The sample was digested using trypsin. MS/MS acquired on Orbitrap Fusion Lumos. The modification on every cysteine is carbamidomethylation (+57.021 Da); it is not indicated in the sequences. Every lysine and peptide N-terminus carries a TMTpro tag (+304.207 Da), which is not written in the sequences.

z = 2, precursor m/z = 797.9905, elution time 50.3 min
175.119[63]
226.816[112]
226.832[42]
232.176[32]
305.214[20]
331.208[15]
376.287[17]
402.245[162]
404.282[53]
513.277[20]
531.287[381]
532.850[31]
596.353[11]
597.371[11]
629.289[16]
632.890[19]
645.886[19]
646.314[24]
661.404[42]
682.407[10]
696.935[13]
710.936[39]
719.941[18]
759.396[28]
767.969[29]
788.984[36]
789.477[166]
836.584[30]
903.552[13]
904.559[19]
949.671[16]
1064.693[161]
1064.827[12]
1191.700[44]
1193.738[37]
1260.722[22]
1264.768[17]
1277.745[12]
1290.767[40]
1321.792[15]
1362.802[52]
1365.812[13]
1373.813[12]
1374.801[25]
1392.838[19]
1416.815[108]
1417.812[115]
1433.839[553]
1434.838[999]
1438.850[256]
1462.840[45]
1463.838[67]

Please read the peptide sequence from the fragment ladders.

For the precursor at m/z 797.9905 in charge state 2+, the neutral mass is 1593.966 Da.

We read the y series from the C-terminus, starting from water plus a proton (19.018):
y1 175.119: +156.101 = R
y 331.208: +156.089 = a gap that could be R, or G + V
y 402.245: +71.037 = A
y 531.287: +129.042 = E
y 646.314: +115.027 = D
y 759.396: +113.082 = L/I
y 1191.700: +432.304 = K(+304.21)
Remaining mass between the last y ion and MH+: 403.27 = V with the terminal +304.21

From a start of one proton (1.007), the b ions read from the N-terminal end:
b1 404.282: +403.275 = V with the terminal +304.21
b2 836.584: +432.302 = K(+304.21)
b3 949.671: +113.087 = L/I
b4 1064.693: +115.022 = D
b5 1193.738: +129.045 = E
b6 1264.768: +71.030 = A
b7 1321.792: +57.024 = G
Step from the final b ion to the whole peptide (MH+ - H2O): 255.17 = a gap that could be R + V

Between the cleavages of b 1321.792 and y 175.119, by the precursor mass: 99.07 = V

The peptide matched here is VKLDEAGVR; its mass is calculated as 1593.970 Da. The steps do not tell L from I, so the letters chosen there are not shown by the ladders.

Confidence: 99%
Ions assigned:
531.29,y5
789.48,p-NH3++
402.25,y4
1064.69,b4
175.12,y1
404.28,b1
1191.70,y8
661.40,b7++
710.94,b8++
1193.74,b5
788.98,p-H2O++
532.85,b4++
836.58,b2
759.40,y7
646.31,y6
305.21,cleaved tag
513.28,y5-H2O
632.89,b6++
376.29,a1
1264.77,b6
949.67,b3
629.29,y6-NH3
1321.79,b7
331.21,y3
597.37,b5++
596.35,y8++